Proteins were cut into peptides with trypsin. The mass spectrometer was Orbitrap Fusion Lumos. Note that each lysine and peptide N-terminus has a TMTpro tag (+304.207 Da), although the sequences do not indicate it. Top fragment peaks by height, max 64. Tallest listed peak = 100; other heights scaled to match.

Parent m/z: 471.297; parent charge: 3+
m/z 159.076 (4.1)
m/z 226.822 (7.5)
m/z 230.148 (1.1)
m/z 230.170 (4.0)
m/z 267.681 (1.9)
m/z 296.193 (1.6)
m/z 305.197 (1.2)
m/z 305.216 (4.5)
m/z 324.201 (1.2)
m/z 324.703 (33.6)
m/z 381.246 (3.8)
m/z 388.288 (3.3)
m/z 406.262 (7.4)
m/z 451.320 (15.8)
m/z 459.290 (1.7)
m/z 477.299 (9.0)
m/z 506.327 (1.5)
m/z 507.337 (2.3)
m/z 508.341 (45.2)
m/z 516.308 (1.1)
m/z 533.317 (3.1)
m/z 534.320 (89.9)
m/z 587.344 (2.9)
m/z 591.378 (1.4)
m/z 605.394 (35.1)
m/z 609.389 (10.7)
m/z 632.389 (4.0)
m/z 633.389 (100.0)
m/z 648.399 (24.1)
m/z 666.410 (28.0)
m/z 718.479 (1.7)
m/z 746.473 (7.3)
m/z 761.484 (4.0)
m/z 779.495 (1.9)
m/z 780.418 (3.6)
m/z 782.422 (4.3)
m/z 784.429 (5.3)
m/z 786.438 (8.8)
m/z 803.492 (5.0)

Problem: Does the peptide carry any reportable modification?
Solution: No, none to report.

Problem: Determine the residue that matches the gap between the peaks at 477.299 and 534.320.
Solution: Observed 57.021, residue mass 57.021, matched to glycine (G).

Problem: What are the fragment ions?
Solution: 451.320 y1 | 508.341 y2 | 609.389 y3 | 305.197 y3^2 | 666.410 y4 | 779.495 y5 | 406.262 b1 | 477.299 b2 | 534.320 b3 | 633.389 b4 | 746.473 b5 | 803.492 b6 | 591.378 y3-18 | 296.193 y3-18^2 | 648.399 y4-18 | 324.703 y4-18^2 | 761.484 y5-18 | 381.246 y5-18^2 | 459.290 b2-18 | 516.308 b3-18 | 506.327 a3 | 605.394 a4 | 718.479 a5 | 159.076 int(GT) | 305.216 whole tag

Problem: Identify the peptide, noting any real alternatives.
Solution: TAGVIGTGK (0.99)

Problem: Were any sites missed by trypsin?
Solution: Missed sites: 0.

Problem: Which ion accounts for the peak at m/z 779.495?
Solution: The m/z 779.495 peak is y5, meaning the last 5 residues (IGTGK), charge 1+.